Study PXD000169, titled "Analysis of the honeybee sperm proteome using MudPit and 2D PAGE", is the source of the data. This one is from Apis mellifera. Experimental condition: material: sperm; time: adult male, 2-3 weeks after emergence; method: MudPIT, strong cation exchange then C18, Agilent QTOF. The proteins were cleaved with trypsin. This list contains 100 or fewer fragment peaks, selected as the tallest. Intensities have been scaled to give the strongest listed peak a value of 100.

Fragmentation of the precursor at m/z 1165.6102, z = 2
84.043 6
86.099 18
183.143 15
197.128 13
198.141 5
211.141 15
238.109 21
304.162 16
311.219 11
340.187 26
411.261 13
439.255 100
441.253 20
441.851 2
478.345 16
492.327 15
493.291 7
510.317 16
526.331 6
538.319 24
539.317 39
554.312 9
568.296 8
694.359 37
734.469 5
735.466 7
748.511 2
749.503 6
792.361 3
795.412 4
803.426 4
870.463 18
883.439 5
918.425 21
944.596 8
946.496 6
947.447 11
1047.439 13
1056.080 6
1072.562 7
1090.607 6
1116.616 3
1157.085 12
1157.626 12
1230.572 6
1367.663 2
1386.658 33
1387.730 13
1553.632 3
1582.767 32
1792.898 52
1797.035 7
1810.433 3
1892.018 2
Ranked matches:
1. VPIEVPLPVPLEEDIAWEER: 90%
Modified residues: none
Calculated mass: 2329.2206 Da
Bonds covered: 9 of 19
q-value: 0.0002
From protein: Protein app1-like (LOC113219250, A0A7M7MU02)
Measured neutral mass: 2329.206 Da
Cleavage: one end was not made by the enzyme
Ions assigned:
84.043,imm(E-H2O)
86.099,imm(L/I)
197.128,b2
211.141,PI internal
304.162,y2
340.187,PIE internal
411.261,a4
439.255,b4
538.319,b5
803.426,y6
918.425,y7
944.596,b9
946.496,y16^2+
1047.439,y8
1157.085,precursor-NH3^2+
1386.658,y11
1582.767,y13
1792.898,y15
1892.018,y16